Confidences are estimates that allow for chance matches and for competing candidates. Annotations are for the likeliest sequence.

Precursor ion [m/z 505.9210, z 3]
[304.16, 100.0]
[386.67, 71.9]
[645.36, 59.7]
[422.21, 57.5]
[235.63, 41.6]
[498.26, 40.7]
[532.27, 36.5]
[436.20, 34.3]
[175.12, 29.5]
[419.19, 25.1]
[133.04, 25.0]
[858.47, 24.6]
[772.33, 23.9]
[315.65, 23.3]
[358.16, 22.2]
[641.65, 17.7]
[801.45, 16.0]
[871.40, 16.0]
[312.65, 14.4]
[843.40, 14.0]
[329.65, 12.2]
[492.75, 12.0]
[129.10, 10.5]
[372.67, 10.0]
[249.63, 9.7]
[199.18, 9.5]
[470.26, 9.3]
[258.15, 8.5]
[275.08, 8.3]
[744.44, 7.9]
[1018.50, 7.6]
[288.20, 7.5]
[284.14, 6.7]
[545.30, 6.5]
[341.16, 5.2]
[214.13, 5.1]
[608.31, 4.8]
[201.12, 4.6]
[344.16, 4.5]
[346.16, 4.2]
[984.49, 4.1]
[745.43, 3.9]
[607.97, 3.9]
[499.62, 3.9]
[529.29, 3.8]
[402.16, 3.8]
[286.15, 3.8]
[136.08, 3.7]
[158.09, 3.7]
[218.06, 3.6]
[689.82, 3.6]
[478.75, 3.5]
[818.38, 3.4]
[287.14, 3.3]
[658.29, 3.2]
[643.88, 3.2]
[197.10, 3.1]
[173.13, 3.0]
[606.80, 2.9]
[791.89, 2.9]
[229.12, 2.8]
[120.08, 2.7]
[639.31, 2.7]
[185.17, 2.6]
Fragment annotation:
y1 +R	175.12
y2 +E	304.16
y3 +D	419.19
y4 +I	532.27
y5 +L	645.36
y7 +GV	801.45
y8 +G	858.47
y9 +C(+57.02)	1018.50
b2 +GR	214.13
b4 +FH	498.26
b4²⁺	249.63
b5 +C(+57.02)	658.29
b5²⁺	329.65
b6²⁺ +G	358.16
b7 +G	772.33
b7²⁺	386.67
b8 +V	871.40
b8²⁺	436.20
b9 +L	984.49
b9²⁺	492.75
b11²⁺ +ID	606.80
y1-NH3	158.09
y2-H2O	286.15
y2-NH3	287.14
y3-NH3	402.16
b2-NH3	197.10
a4	470.26
a8	843.40
internal ID-CO	201.12
internal C(+57.02)G	218.06
internal ID	229.12
internal C(+57.02)GG	275.08
imm(F)	120.08
imm(C(cam))	133.04
Peptide candidates: {"GRFHC(+57.02)GGVLIDER": 0.99}
PTMs: carbamidomethylation on C5; Precursor error: -0.0 ppm; Matched intensity: 69%; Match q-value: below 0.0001; Protein's organism: Dicentrarchus labrax

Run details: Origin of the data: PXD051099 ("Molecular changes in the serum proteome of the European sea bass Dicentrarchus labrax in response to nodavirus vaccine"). Organism(s): Dicentrarchus labrax. Recorded for this sample: material: blood serum. The digesting enzyme was trypsin. Source instrument: Orbitrap Exploris 480.